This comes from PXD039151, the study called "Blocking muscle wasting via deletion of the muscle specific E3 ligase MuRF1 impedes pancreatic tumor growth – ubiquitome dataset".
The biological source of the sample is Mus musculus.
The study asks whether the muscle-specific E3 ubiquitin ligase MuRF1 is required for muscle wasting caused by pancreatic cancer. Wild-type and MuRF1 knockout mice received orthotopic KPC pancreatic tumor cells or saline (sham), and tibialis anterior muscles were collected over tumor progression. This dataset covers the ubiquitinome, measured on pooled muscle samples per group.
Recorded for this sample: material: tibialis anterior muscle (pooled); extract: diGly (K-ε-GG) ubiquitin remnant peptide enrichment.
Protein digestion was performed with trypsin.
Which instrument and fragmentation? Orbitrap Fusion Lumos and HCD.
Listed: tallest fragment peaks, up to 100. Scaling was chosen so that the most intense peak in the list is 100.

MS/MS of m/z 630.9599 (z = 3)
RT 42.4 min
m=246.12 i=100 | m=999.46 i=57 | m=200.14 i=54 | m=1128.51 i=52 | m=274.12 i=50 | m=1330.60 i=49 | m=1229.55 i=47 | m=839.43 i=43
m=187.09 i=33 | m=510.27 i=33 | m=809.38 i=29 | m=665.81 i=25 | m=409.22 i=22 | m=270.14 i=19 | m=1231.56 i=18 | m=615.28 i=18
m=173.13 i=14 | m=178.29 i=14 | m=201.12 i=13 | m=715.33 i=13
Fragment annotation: 173.13 (int(TV-28)), 201.12 (int(TV)), 246.12 (a2), 274.12 (b2), 409.22 (y3), 510.27 (y4), 615.28 (y9^2), 665.81 (y10^2), 715.33 (y11^2), 809.38 (y13^2), 839.43 (y6), 999.46 (y7), 1128.51 (y8), 1229.55 (y9), 1330.60 (y10)
Peptide: SWSTVTTEC(+57.02)SK(+114.04)TSFR
Confidence: 0.99
Runners-up: none in contention
Mods: carbamidomethylation on C9 and a diglycine remnant of ubiquitin on K11; Chemical formula: C79H123N23O29S; Calculated mass: 1889.8578 Da; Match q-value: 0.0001; Protein: Titin (Ttn, A2ASS6); Taxon: Mus musculus; Neutral mass: 1889.858 Da; Order taken from the database: S1-W2, S3-T4, S10-K11, S13-R15